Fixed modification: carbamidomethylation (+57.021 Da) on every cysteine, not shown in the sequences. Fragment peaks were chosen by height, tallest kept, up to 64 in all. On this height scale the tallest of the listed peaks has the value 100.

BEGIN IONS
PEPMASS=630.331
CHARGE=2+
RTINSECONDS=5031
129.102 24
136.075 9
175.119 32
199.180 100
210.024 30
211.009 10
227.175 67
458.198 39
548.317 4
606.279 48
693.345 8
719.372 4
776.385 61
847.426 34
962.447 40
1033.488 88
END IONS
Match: LLADAGISESQR (99%)
Elemental formula: C52H90N16O20
Theoretical neutral mass: 1258.6517 Da
Matched intensity: 79%
Bond coverage: 7 of 11
Taxon: Pseudomonas putida
Precursor neutral mass: 1258.647 Da
Peak identities: 175.119: y1 | 199.180: a2 | 227.175: b2 | 606.279: y5 | 719.372: y6 | 776.385: y7 | 847.426: y8 | 962.447: y9 | 1033.488: y10

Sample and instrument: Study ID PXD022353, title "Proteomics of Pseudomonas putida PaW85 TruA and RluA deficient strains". Taxon: Pseudomonas putida KT2440. Experimental condition: strain: PaW85 (KT2440 isogenic); material: whole cells; genotype: wild type; medium: M9 glucose + casamino acids; time: mid-log phase. Protease: trypsin. Recorded on LTQ Orbitrap XL.